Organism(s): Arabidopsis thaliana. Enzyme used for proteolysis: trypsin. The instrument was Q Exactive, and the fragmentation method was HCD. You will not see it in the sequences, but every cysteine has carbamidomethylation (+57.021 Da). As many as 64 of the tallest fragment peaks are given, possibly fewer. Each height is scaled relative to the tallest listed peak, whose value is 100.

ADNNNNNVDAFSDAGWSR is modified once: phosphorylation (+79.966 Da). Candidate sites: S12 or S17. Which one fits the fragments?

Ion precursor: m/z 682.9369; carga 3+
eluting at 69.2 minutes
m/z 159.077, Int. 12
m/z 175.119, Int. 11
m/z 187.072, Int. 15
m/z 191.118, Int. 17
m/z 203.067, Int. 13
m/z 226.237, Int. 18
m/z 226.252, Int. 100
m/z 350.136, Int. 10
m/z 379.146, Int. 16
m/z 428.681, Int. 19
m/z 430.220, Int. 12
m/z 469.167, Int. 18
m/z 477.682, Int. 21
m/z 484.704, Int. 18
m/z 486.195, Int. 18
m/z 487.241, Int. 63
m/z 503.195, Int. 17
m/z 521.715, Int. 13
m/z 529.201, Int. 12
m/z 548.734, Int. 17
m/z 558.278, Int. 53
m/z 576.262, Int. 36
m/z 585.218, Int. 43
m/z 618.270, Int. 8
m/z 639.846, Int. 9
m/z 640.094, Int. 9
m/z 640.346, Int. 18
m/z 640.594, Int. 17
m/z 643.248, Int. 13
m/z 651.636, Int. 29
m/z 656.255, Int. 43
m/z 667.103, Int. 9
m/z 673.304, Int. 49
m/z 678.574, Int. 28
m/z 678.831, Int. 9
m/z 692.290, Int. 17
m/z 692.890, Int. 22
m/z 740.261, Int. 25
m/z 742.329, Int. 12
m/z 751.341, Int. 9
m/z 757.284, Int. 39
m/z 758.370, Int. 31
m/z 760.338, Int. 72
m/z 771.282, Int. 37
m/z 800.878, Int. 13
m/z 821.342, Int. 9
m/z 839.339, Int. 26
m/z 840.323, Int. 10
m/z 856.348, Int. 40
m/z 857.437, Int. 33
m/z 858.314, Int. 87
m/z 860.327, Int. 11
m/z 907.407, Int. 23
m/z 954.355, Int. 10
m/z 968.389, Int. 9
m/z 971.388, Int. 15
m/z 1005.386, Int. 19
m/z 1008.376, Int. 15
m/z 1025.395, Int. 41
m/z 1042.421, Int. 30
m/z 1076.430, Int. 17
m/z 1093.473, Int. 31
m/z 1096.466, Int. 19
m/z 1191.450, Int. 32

The peptide is ADNNNNNVDAFSDAGWS(ph)R; the site is S17. S17, not S12, is consistent with y4 at 585.218, y5 at 656.255 and y6 at 771.282.

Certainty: 99%
Peaks accounted for: a2 159.077, y1 175.119, b2 187.072, SD internal 203.067, FSD internal 350.136, y3-H3PO4 430.220, y4-H3PO4 487.241, y8++ 503.195, b5 529.201, y5-H3PO4 558.278, y4 585.218, b6 643.248, y5 656.255, y6-H3PO4 673.304, b7-NH3 740.261, b7 757.284, y7-H3PO4 760.338, y6 771.282, b8-NH3 839.339, b8 856.348, y7 858.314, y8-H3PO4 907.407, b9-NH3 954.355, b9 971.388, y8 1005.386, b10-NH3 1025.395, b10 1042.421, y9 1076.430, y10-H3PO4 1093.473, y10 1191.450